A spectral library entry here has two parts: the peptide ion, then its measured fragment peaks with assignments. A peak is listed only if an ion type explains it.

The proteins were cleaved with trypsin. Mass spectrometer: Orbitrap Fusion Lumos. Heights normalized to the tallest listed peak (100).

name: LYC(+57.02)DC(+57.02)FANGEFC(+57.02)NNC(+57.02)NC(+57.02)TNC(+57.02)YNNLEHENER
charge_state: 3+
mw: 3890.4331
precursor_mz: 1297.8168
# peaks
    (120.080 8%) "imm F"
    (133.043 35%) "imm C(cam)"
    (136.076 58%) "imm Y"
    (175.119 22%) "y1"
    (249.159 54%) "a2"
    (275.081 8%) "int. C(+57.02)N"
    (276.064 34%) "int. C(+57.02)D"
    (277.154 19%) "b2"
    (280.111 8%) "int. C(+57.02)F-CO"
    (304.162 10%) "y2"
    (308.106 8%) "int. C(+57.02)F"
    (324.100 11%) "int. YC(+57.02)"
    (379.144 9%) "int. C(+57.02)FA"
    (418.203 37%) "y3"
    (423.134 9%) "int. DC(+57.02)F"
    (436.095 32%) "int. C(+57.02)DC(+57.02)"
    (437.184 15%) "b3"
    (439.130 10%) "int. YC(+57.02)D"
    (494.168 7%) "int. DC(+57.02)FA"
    (529.234 10%) "y4-H2O"
    (547.247 41%) "y4"
    (552.210 11%) "b4"
    (667.276 6%) "y5-NH3"
    (684.306 100%) "y5"
    (795.334 7%) "y6-H2O"
    (813.349 59%) "y6"
    (926.430 17%) "y7"
    (1040.480 26%) "y8"
    (1154.512 21%) "y9"
    (1317.583 18%) "y10"
    (1477.620 7%) "y11"
    (1591.655 14%) "y12"
Reliability: 99%

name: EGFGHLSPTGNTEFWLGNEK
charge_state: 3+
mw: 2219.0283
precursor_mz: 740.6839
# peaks
    (110.071 10%) "imm H"
    (120.081 41%) "imm F"
    (129.102 13%) "y1-H2O"
    (147.113 13%) "y1"
    (159.091 42%) "imm W"
    (195.088 14%) "int. GH"
    (258.143 21%) "y2-H2O"
    (276.155 13%) "y2"
    (334.154 18%) "int. FW"
    (390.196 13%) "y3"
    (447.219 92%) "y4"
    (500.223 13%) "a5"
    (510.211 27%) "b5-H2O"
    (528.219 20%) "b5"
    (560.302 89%) "y5"
    (613.306 13%) "a6"
    (623.292 25%) "b6-H2O"
    (641.300 34%) "b6"
    (710.323 62%) "b7-H2O"
    (728.336 68%) "b7"
    (746.382 83%) "y6"
    (893.449 100%) "y7"
    (908.426 14%) "b9-H2O"
    (983.456 18%) "b10"
    (1004.485 11%) "y8-H2O"
    (1022.497 17%) "y8"
    (1079.485 12%) "b11-H2O"
    (1097.501 16%) "b11"
    (1180.536 21%) "b12-H2O"
    (1198.535 13%) "b12"
    (1309.577 20%) "b13-H2O"
Reliability: 99%

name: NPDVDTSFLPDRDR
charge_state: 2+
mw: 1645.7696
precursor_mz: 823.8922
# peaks
    (175.119 15%) "y1"
    (195.076 3%) "b2-NH3"
    (212.103 8%) "b2"
    (213.087 2%) "int. PD"
    (272.135 2%) "y2-H2O"
    (309.119 4%) "b3-H2O"
    (310.102 4%) "b3-NH3"
    (327.129 9%) "b3"
    (426.197 3%) "b4"
    (427.183 3%) "int. PDVD"
    (428.236 5%) "y3-H2O"
    (446.246 5%) "y3"
    (541.223 2%) "b5"
    (640.317 2%) "y5-H2O"
    (641.298 13%) "y5-NH3"
    (658.328 4%) "y5"
    (754.385 3%) "y6-NH3"
    (766.872 6%) "y13 2+"
    (814.887 6%) "precursor-H2O 2+"
    (901.455 3%) "y7-NH3"
    (988.487 3%) "y8-NH3"
    (1088.541 6%) "y9-H2O"
    (1106.556 42%) "y9"
    (1204.556 5%) "y10-NH3"
    (1303.620 2%) "y11-NH3"
    (1320.650 36%) "y11"
    (1418.651 8%) "y12-NH3"
    (1435.678 14%) "y12"
    (1472.665 6%) "b13"
    (1646.775 100%) "precursor"
Reliability: 99%

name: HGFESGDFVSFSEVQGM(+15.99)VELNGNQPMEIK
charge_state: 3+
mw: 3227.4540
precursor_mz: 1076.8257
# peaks
    (110.071 13%) "imm H"
    (120.080 29%) "imm F"
    (129.102 12%) "y1-H2O"
    (130.086 15%) "y1-NH3"
    (147.112 14%) "y1"
    (195.087 12%) "b2"
    (201.105 9%) "int. PM-CO"
    (205.064 12%) "int. GM(+15.99)"
    (229.100 11%) "int. PM"
    (235.107 11%) "int. SF"
    (260.197 19%) "y2"
    (304.130 17%) "int. GM(+15.99)V"
    (333.122 8%) "int. QGM(+15.99)"
    (342.153 8%) "b3"
    (358.142 35%) "int. PME"
    (371.229 11%) "y3-H2O"
    (523.223 10%) "b10-H2O 2+"
    (532.238 9%) "b10 2+"
    (615.253 9%) "b6"
    (617.333 100%) "y5"
    (730.280 44%) "b7"
    (877.343 59%) "b8"
    (916.451 34%) "y8"
    (948.415 18%) "a9"
    (976.408 74%) "b9"
    (1030.501 18%) "y9"
    (1045.435 32%) "b10-H2O"
    (1063.446 8%) "b10"
    (1143.601 8%) "y10"
    (1210.511 14%) "b11"
    (1272.618 22%) "y11"
    (1426.590 11%) "b13"
    (1710.745 18%) "b16"
Reliability: 99%

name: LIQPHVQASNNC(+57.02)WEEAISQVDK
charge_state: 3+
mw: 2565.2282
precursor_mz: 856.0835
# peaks
    (101.071 21%) "imm Q"
    (133.043 12%) "imm C(cam)"
    (147.113 14%) "y1"
    (159.091 57%) "imm W"
    (199.180 51%) "a2"
    (216.098 28%) "int. SQ"
    (227.176 22%) "b2"
    (235.118 24%) "int. PH"
    (262.139 35%) "y2"
    (330.128 12%) "int. EEA"
    (355.235 12%) "b3"
    (361.207 33%) "y3"
    (430.194 10%) "int. SQVD"
    (462.245 12%) "int. QPHV"
    (472.242 10%) "y4-NH3"
    (489.266 18%) "y4"
    (576.298 100%) "y5"
    (589.345 9%) "b5"
    (688.412 15%) "b6"
    (689.383 49%) "y6"
    (760.419 49%) "y7"
    (816.474 11%) "b7"
    (887.505 17%) "b8"
    (889.461 62%) "y8"
    (1000.495 14%) "y9-H2O"
    (1018.500 74%) "y9"
    (1088.577 17%) "b10"
    (1202.622 25%) "b11"
    (1204.588 24%) "y10"
Reliability: 99%